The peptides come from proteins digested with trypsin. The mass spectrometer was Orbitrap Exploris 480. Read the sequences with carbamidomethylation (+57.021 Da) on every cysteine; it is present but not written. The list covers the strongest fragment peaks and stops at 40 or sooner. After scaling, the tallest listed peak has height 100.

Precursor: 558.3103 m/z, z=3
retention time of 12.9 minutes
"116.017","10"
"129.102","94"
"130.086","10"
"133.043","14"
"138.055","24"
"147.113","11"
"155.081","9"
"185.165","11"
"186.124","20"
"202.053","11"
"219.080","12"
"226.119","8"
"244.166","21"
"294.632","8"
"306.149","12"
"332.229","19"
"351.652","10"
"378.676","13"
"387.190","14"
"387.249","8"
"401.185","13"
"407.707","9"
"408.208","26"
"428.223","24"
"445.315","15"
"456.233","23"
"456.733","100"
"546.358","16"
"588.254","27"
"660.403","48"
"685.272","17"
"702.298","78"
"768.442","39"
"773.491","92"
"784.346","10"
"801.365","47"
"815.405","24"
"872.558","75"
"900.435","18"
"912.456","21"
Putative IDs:
1. KNGGACNVVINTLGKK (99%)
Mods: only the fixed ones | Intensity explained: 64% | Backbone bonds with an ion: 10 of 15 | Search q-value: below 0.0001 | Precursor neutral mass: 1671.909 Da | Residues whose order the peaks leave open: K1-A5, G14-K15
Fragment matches: {"y1-18": 129.102, "y1-17": 130.086, "imm C(cam)": 133.043, "y1": 147.113, "internal GK": 186.124, "b2-17": 226.119, "b6(2+)": 294.632, "y3": 332.229, "b7(2+)": 351.652, "y7(2+)": 387.249, "b8(2+)": 401.185, "b5": 428.223, "y4": 445.315, "y5": 546.358, "b6": 588.254, "y6": 660.403, "b7-17": 685.272, "b7": 702.298, "y7": 773.491, "b8-17": 784.346, "b8": 801.365, "y8": 872.558, "b9": 900.435}